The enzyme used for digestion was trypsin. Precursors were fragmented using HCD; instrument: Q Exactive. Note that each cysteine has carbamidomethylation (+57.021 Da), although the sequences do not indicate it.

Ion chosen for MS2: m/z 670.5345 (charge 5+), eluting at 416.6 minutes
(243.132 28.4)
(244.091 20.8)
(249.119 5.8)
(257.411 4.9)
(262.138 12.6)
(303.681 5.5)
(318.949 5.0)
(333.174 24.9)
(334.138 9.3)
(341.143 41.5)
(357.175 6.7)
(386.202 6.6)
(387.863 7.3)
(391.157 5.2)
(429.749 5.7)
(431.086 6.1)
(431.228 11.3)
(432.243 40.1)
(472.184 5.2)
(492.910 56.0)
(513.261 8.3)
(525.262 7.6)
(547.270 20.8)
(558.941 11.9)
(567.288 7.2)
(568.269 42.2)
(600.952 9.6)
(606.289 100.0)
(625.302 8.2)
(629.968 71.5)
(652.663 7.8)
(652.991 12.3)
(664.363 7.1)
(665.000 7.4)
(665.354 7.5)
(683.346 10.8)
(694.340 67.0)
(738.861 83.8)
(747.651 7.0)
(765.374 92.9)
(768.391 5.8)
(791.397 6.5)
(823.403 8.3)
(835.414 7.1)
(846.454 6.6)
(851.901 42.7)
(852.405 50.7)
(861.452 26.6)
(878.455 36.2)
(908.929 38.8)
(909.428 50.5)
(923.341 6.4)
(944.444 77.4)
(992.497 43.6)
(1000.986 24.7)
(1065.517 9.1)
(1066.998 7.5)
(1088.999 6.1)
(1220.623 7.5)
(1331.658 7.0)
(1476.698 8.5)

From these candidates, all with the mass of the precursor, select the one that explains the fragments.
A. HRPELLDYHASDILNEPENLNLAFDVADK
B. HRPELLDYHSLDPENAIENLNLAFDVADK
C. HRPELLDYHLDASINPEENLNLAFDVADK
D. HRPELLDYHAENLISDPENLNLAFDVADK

Choice B (HRPELLDYHSLDPENAIENLNLAFDVADK). Matched b and y ions: 13 for A, 22 for B, 13 for C and 13 for D.

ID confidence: 99%
Peak identities: 606.289 is b15+++, 765.374 is y7, 738.861 is b12++, 944.444 is b16++, 629.968 is b16+++, 694.340 is y6, 492.910 is b12+++, 852.405 is b14++ M+1, 909.428 is b15++ M+1, 992.497 is y9, 851.901 is b14++, 568.269 is b14+++, 341.143 is internal PEN, 432.243 is y4, 908.929 is b15++, 878.455 is y8, 243.132 is internal EL, 861.452 is b7, 333.174 is y3, 1000.986 is b17++, 244.091 is internal EN, 547.270 is y5, 262.138 is y2, 431.228 is b7++, 334.138 is internal AFD, 1065.517 is b18++, 525.262 is b13+++, 387.863 is b9+++, 357.175 is internal IEN